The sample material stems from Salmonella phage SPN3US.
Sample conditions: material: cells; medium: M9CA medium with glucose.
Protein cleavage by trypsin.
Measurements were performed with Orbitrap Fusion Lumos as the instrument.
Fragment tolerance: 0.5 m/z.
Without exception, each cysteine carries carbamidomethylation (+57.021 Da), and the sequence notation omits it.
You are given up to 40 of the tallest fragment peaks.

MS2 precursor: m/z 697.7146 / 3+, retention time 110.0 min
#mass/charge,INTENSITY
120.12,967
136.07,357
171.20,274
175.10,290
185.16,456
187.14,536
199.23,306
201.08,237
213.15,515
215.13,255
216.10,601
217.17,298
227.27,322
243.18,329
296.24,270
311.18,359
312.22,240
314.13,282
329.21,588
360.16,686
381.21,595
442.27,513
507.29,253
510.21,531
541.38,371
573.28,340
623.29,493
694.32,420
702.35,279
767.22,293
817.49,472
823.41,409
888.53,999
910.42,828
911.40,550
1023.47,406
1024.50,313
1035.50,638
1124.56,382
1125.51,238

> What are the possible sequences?
- NTLIVPDTLTLSEALESFK (0.99)

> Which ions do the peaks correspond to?
120.12 = immonium F, 216.10 = b2, 311.18 = b3-H2O, 329.21 = b3, 381.21 = y3, 442.27 = b4, 510.21 = y4, 541.38 = b5, 623.29 = y5, 694.32 = y6, 767.22 = y14-H2O^2 or y14-NH3^2, 823.41 = y7, 910.42 = y8, 911.40 = y8 13C, 1023.47 = y9, 1024.50 = y9 13C, 1124.56 = y10, 1125.51 = y10 13C

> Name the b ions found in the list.
b2, b3, b4 and b5.

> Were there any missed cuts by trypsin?
No missed cleavages.

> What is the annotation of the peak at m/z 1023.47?
The peak at m/z 1023.47 comes from y9, that is, the last 9 residues (LSEALESFK), charge 1+.

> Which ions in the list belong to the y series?
y3, y4, y5, y6, y7, y8, y9 and y10.